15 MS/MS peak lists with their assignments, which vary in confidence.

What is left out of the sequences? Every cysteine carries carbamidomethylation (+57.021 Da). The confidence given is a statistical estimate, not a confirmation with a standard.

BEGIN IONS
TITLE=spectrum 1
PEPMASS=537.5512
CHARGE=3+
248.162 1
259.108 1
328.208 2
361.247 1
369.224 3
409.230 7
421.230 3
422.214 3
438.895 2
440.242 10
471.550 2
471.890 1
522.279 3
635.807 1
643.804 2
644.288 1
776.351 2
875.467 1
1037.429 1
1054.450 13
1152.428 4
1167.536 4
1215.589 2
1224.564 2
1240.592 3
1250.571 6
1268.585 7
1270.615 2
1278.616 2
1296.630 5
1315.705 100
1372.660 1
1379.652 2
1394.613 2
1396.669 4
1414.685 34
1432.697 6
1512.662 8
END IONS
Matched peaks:
y2+	248.16
y3+	361.25
b9-H3PO4+	1152.43
Assignment: AQS(ph)RS(ph)RECDITK (prob. 60%)

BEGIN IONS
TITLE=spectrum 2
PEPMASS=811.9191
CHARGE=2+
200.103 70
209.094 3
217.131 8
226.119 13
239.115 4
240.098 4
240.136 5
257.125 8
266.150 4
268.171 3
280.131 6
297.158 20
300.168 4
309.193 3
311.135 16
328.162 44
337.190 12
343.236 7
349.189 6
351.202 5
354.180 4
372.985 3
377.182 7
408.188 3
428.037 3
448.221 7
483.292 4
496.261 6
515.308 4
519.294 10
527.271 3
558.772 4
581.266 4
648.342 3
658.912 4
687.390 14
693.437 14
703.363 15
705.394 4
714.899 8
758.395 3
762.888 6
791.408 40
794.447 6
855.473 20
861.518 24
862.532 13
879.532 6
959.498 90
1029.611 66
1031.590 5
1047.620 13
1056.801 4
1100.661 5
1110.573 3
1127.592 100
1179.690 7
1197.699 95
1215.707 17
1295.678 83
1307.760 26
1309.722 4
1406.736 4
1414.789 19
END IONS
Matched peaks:
b2+	200.10
internal-QP	226.12
internal-APA	240.14
internal-QQ	257.13
internal-PAP	266.15
internal-QPA	297.16
a3+	300.17
b3-NH3+	311.14
b3+	328.16
internal-PAPA	337.19
y3+	343.24
internal-QQP	354.18
b4-NH3+	408.19
y5-H3PO4+	483.29
y11-H3PO4++	515.31
y5+	581.27
y13++	648.34
y7-H3PO4+	693.44
y14-H2O++	703.36
y7+	791.41
y9-H3PO4+	861.52
y9+	959.50
y11-H3PO4+	1029.61
y11+	1127.59
y13-H3PO4+	1197.70
y13+	1295.68
Assignment: AQQPAPAPAPLGT(ph)PVK (prob. 99%)
Intensity explained: 73% | Backbone bonds with an ion: 7 of 15 | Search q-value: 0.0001 | Residues the ladder does not order: A1-Q2, P4-A5, P6-A7, P8-A9, P10-L11, G12-T13, P14-K16

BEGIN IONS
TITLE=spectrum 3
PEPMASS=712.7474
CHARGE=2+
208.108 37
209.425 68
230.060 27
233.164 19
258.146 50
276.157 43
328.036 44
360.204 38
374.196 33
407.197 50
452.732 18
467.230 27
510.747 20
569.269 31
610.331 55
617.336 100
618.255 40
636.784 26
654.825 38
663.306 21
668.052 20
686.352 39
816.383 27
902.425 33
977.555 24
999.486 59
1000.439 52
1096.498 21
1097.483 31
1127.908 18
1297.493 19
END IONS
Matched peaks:
b2-H3PO4+	230.06
y2-H2O+	258.15
y2+	276.16
b2+	328.04
y3+	407.20
y5+	617.34
y6-H3PO4+	686.35
y8-H3PO4+	902.43
y9-H3PO4+	999.49
Assignment: CS(ph)PSES(ph)PLMEK (prob. 98%)
Intensity explained: 39% | Backbone bonds with an ion: 4 of 10 | Residues the ladder does not order: C1-S2, P3-S6, P7-L8, E10-K11

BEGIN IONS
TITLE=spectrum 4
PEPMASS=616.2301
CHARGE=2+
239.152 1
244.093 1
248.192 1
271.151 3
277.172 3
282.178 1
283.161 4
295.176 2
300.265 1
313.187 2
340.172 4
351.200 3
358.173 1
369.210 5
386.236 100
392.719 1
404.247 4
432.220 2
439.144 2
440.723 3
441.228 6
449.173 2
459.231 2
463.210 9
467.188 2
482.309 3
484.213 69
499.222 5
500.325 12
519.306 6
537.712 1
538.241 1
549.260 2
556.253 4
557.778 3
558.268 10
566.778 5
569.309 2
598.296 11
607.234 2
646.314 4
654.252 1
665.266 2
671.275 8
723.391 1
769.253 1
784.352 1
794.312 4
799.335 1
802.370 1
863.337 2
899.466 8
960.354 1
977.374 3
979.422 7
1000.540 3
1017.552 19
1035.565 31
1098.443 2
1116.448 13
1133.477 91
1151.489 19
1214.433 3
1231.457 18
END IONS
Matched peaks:
b2+	271.15
b3-H3PO4+	340.17
y3+	463.21
b5-H3PO4+	556.25
y5+	665.27
b6-H3PO4+	671.28
b6+	769.25
y6+	794.31
b7-H3PO4+	799.34
y7-H3PO4+	863.34
y8-H3PO4+	977.37
prec+	1231.46
Assignment: RNS(ph)ESDQCR (prob. 90%)
Intensity explained: 11% | Backbone bonds with an ion: 4 of 8 | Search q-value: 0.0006 | Residues the ladder does not order: R1-N2, S5-D6, Q7-R9

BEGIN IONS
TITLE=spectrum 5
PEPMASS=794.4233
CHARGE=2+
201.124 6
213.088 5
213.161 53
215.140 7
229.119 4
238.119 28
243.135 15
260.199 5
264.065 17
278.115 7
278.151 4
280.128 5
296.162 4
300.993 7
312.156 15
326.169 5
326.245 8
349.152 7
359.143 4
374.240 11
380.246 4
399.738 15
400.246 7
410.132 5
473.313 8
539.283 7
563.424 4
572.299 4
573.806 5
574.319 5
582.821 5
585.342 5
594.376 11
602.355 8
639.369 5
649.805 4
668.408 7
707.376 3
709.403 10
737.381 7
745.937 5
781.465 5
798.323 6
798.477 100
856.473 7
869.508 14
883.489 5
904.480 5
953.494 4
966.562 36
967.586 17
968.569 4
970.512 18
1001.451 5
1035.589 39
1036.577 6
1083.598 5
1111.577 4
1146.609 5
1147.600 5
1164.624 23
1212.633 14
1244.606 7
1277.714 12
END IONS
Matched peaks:
internal-VE-CO	201.12
b2+	213.16
internal-LE-CO	215.14
internal-VE	229.12
internal-LE	243.14
y2+	260.20
b3+	326.25
y3+	374.24
y7++	399.74
internal-LES(ph)	410.13
y4+	473.31
internal-PVEVN	539.28
y11-H3PO4++	582.82
y5+	602.36
y12-H3PO4++	639.37
y7+	798.48
y8+	869.51
y9+	966.56
y10-H3PO4+	1035.59
y11-H3PO4+	1164.62
y11-H2O+	1244.61
y12-H3PO4+	1277.71
Assignment: LVLES(ph)PAPVEVNLK (prob. 99%)
Intensity explained: 56% | Backbone bonds with an ion: 9 of 13 | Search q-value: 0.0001 | Residues the ladder does not order: L1-V2, E4-S5, P8-V9, L13-K14

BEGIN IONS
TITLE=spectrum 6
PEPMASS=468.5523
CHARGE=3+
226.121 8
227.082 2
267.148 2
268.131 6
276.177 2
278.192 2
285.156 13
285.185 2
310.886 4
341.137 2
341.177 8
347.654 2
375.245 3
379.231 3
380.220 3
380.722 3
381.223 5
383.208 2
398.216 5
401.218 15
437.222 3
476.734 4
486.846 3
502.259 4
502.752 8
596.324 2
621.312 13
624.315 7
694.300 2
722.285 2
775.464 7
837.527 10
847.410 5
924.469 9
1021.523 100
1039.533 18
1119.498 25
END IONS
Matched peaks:
b3-H2O+	267.15
b3-NH3+	268.13
b3+	285.16
y3-H2O+	383.21
internal-PGSR	398.22
y3+	401.22
y12-H3PO4++	596.32
y6-H3PO4+	624.32
y6+	722.29
y9-H3PO4+	924.47
y10-H3PO4+	1021.52
y10+	1119.50
Assignment: NGLPGSRPGS(ph)PER (prob. 90%)
Intensity explained: 60% | Backbone bonds with an ion: 3 of 12 | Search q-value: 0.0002 | Residues the ladder does not order: N1-L3, P4-R7, P8-S10, P11-R13

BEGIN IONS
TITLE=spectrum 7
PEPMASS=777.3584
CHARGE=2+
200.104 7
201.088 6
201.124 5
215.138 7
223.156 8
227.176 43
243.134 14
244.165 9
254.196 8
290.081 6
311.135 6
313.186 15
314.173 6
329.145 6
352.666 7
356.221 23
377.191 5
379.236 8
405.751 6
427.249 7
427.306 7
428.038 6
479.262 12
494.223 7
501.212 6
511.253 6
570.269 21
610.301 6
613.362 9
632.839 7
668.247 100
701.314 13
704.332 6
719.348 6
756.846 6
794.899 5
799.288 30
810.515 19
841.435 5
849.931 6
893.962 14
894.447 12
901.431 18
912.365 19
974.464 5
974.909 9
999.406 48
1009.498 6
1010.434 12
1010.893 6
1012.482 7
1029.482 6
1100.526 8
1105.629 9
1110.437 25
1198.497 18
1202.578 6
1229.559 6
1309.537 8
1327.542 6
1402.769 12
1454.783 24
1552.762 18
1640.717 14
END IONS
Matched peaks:
internal-AQ	200.10
internal-EA	201.09
internal-SL	201.12
internal-LE-CO	215.14
b2+	227.18
internal-LE	243.13
y2+	244.17
internal-EAQ-H2O	311.14
y3-H3PO4+	313.19
internal-LEA	314.17
internal-EAQ	329.15
b3+	356.22
b4+	427.25
y5-H3PO4+	570.27
y5+	668.25
y6-H3PO4+	701.31
y6+	799.29
y8-H3PO4+	901.43
y7+	912.37
y8+	999.41
y9-H3PO4+	1029.48
y10-H3PO4+	1100.53
y9-NH3+	1110.44
y10+	1198.50
y11-H3PO4+	1229.56
y11-H2O+	1309.54
y11+	1327.54
Assignment: LLEAQSLMPCS(ph)PK (prob. 99%)
Intensity explained: 60% | Backbone bonds with an ion: 8 of 12 | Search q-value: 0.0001 | Residues the ladder does not order: P9-S11, P12-K13

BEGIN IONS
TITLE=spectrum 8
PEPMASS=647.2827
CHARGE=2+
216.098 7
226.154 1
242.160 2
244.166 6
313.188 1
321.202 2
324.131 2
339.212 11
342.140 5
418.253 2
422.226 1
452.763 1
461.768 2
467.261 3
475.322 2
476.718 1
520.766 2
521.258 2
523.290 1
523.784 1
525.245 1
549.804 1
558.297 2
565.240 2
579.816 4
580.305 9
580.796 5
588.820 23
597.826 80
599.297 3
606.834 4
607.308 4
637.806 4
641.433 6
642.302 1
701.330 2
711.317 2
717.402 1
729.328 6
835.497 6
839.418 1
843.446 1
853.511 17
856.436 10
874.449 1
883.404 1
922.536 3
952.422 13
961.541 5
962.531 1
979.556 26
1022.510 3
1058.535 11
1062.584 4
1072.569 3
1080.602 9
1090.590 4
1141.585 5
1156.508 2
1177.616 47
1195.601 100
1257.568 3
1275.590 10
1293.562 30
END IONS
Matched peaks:
y2-H2O+	226.15
y2+	244.17
y3-H3PO4+	313.19
y5-H3PO4+	467.26
b10-H3PO4++	476.72
b11-H3PO4++	525.25
y5+	565.24
b6+	642.30
a7+	701.33
b7-H2O+	711.32
b7+	729.33
b9+	883.40
b10-H3PO4+	952.42
prec+	1293.56
Assignment: RSSSHSSPGS(ph)PK (prob. 90%)
Intensity explained: 13% | Backbone bonds with an ion: 4 of 11 | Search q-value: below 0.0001 | Residues the ladder does not order: R1-S6, P8-G9, P11-K12

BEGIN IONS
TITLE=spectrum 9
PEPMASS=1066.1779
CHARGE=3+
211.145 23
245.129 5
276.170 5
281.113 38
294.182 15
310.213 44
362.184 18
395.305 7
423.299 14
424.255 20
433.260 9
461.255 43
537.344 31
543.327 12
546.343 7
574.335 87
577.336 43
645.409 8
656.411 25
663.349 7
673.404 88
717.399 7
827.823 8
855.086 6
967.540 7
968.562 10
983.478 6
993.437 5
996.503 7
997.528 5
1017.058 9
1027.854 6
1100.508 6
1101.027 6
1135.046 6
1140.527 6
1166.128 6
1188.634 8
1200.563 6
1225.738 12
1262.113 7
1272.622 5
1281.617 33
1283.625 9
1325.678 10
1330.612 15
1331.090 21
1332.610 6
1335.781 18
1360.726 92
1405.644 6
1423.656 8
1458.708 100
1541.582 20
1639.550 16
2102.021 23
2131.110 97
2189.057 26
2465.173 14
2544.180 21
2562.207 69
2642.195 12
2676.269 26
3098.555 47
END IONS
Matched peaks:
b2+	211.15
y2-H2O+	276.17
y2+	294.18
b3+	310.21
a4+	395.31
b4+	423.30
internal-PVLN	424.26
b5+	537.34
y5+	577.34
y12-H3PO4++	663.35
y7-H3PO4+	717.40
b9+	997.53
y19++	1100.51
b20++	1135.05
y10-NH3+	1140.53
y11-H3PO4+	1188.63
y23-H3PO4++	1281.62
y12-H3PO4+	1325.68
y23++	1330.61
y12-H2O+	1405.64
y12+	1423.66
y19-H3PO4+	2102.02
y20-H3PO4+	2189.06
y22-H3PO4+	2465.17
y23-H3PO4+	2562.21
y23-H2O+	2642.20
y24-H3PO4+	2676.27
Assignment: IPVLNPFESPSDYSNLHEQTLAS(ph)PSVFK (prob. 85%)
Intensity explained: 35% | Backbone bonds with an ion: 9 of 27 | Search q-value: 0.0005 | Residues the ladder does not order: I1-P2, P6-S9, P10-L16, H17-T20, L21-S23, P24-V26, F27-K28

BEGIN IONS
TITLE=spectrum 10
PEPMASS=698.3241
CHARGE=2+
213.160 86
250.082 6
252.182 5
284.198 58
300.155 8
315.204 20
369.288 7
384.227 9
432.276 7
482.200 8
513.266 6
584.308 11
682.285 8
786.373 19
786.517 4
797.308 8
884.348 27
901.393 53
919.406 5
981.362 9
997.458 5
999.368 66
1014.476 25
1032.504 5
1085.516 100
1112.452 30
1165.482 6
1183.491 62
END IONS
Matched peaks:
b2+	213.16
b3+	284.20
internal-AID	300.16
y3+	315.20
y4-H3PO4+	384.23
y4+	482.20
y5-H3PO4+	513.27
y6-H3PO4+	584.31
y6+	682.29
y8-H3PO4+	786.37
y7+	797.31
y8+	884.35
y9-H3PO4+	901.39
y9-H2O+	981.36
y9+	999.37
y10-H3PO4+	1014.48
y11-H3PO4+	1085.52
y10+	1112.45
y11-H2O+	1165.48
y11+	1183.49
Assignment: VIAIDSDAES(ph)PAK (prob. 99%)
Intensity explained: 93% | Backbone bonds with an ion: 8 of 12 | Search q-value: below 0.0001 | Residues the ladder does not order: V1-I2, A8-E9, P11-K13

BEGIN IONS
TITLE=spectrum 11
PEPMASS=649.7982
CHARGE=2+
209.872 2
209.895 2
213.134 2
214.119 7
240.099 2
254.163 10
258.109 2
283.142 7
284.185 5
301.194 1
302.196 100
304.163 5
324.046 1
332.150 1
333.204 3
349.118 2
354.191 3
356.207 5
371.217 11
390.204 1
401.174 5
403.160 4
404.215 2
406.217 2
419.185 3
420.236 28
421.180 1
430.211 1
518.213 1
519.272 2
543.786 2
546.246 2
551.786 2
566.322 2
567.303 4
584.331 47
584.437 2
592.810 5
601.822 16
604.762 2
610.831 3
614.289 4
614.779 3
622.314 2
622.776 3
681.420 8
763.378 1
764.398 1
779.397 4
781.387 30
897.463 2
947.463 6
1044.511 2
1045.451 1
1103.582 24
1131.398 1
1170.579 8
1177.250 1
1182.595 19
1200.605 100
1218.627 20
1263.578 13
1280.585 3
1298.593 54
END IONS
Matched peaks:
b2+	254.16
y2+	304.16
b3-H2O+	333.20
b4-H3PO4+	420.24
b4+	518.21
y7-H2O+	763.38
y7+	781.39
b9-H3PO4+	897.46
y9-H3PO4+	947.46
y10-H3PO4+	1044.51
y9+	1045.45
prec+	1298.59
Assignment: RPPS(ph)PPGPEER (prob. 90%)
Intensity explained: 23% | Backbone bonds with an ion: 3 of 10 | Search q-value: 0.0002 | Residues the ladder does not order: R1-P2, P3-S4, P5-E9, E10-R11

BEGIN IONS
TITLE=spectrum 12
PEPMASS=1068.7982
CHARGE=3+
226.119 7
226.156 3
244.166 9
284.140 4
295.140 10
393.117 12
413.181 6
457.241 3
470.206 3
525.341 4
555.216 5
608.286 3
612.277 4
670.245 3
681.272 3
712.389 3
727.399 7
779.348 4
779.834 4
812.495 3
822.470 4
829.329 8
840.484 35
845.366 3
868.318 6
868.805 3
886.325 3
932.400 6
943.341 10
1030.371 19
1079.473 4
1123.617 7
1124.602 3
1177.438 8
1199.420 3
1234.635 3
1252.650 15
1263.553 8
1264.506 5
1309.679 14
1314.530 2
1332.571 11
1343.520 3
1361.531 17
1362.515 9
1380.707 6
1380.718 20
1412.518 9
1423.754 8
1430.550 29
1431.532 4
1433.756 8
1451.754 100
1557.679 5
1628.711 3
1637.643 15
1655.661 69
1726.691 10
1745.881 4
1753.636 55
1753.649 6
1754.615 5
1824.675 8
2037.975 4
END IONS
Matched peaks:
internal-PQ	226.12
b2+	226.16
y2+	244.17
internal-PW	284.14
internal-PQS(ph)	393.12
internal-PWE	413.18
y5-H3PO4+	457.24
internal-PWEG	470.21
b5+	525.34
y5+	555.22
internal-PWEGAA	612.28
y6+	670.25
y13++	681.27
b7+	727.40
b8-H2O+	822.47
b8+	840.48
y9-H3PO4+	845.37
y8-H2O+	868.32
y16-NH3++	868.81
y8+	886.33
y10-H3PO4+	932.40
y9+	943.34
y10+	1030.37
y11-H3PO4+	1079.47
b10+	1123.62
y11+	1177.44
b11+	1252.65
y13-H3PO4+	1263.55
b12+	1309.68
y13-H2O+	1343.52
y13+	1361.53
b13+	1380.72
a14+	1423.75
y14-H3PO4+	1430.55
b14-H2O+	1433.76
b14+	1451.75
y16-H3PO4+	1655.66
y17-H3PO4+	1726.69
b17-H3PO4+	1745.88
y16+	1753.64
y17+	1824.68
Assignment: KPSLVSDLPWEGAAPQS(ph)PSFSGSEDSGS(ph)PK (prob. 85%); else KPSLVSDLPWEGAAPQS(ph)PSFSGSEDS(ph)GSPK (prob. 15%)
These differ only in where the modification sits.
Intensity explained: 81% | Backbone bonds with an ion: 17 of 29 | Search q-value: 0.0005 | Residues the ladder does not order: K1-P2, S3-V5, S6-D7, P9-W10, P15-S17, P18-S19, S23-E24, S26-S28, P29-K30

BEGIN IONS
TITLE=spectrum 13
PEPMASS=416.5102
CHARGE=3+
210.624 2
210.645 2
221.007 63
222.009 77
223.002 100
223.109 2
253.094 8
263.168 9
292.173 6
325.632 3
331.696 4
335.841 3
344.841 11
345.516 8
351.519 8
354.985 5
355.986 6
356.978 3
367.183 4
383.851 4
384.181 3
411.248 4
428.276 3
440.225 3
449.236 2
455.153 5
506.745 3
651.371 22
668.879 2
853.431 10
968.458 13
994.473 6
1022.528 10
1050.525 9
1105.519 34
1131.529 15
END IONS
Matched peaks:
b2+	253.09
y4++	263.17
prec-H3PO4+++	383.85
y3-NH3+	411.25
y3+	428.28
y8-H3PO4++	449.24
b4+	455.15
y9-H3PO4++	506.75
Assignment: HDSDTS(ph)PPRR (prob. 50%); else HDSDT(ph)SPPRR (prob. 30%); else HDS(ph)DTSPPRR (prob. 5%)
These differ only in where the modification sits.

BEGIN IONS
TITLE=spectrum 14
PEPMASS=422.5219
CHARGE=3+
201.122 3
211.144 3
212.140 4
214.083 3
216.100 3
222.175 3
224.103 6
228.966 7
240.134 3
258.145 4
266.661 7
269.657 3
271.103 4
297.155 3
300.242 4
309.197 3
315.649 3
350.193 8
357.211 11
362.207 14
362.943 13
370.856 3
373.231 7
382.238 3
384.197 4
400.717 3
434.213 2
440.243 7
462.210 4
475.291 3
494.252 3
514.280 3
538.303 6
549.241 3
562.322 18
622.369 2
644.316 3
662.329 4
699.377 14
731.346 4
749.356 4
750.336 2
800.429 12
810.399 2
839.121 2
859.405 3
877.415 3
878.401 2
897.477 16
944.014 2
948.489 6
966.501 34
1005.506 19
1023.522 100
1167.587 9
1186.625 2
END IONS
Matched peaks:
internal-SL	201.12
internal-SQ	216.10
y2-NH3+	258.15
b4-H3PO4+	271.10
y6++	350.19
y3+	362.21
y7++	400.72
y8-H2O++	440.24
y4+	475.29
y5+	562.32
y6+	699.38
y7+	800.43
y8+	897.48
y9-H3PO4+	966.50
y10-H3PO4+	1023.52
Assignment: GSGS(ph)PTHSLSQK (prob. 80%); else GS(ph)GSPTHSLSQK (prob. 20%)
These differ only in where the modification sits.

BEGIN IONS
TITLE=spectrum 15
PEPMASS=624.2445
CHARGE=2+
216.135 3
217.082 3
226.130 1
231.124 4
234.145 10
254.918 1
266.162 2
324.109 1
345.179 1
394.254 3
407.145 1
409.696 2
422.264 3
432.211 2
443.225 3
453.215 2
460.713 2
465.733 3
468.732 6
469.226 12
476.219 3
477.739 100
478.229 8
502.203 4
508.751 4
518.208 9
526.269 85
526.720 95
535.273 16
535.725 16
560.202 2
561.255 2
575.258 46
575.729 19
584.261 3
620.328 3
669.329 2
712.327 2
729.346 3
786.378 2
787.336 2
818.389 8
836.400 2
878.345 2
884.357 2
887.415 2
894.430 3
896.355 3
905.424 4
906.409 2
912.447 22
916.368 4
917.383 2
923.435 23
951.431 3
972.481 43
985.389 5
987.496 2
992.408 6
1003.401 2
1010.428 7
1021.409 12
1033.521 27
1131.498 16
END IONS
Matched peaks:
y2-H2O+	216.14
y2+	234.15
b2+	266.16
y3-H2O+	345.18
b3+	422.26
y4-H3PO4+	432.21
b8-H3PO4++	502.20
y8++	560.20
y5-H3PO4+	561.26
prec-H3PO4++	575.26
b5-H3PO4+	620.33
b6-H3PO4+	787.34
y7-H3PO4+	884.36
b7-H3PO4+	916.37
b8-H3PO4+	1003.40
y8-H3PO4+	1021.41
Assignment: KHRS(ph)ES(ph)ESK (prob. 75%); else KHRS(ph)ESES(ph)K (prob. 15%)
These differ only in where the modification sits.

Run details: The sample was obtained from Homo sapiens. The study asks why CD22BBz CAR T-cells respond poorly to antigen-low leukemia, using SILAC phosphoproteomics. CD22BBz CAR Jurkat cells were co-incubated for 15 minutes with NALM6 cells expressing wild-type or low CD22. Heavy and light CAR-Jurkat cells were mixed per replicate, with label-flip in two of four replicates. enzyme=trypsin. The experiment used Q Exactive HF-X as its mass spectrometer. Note that fragments of known charge are reported as if singly charged.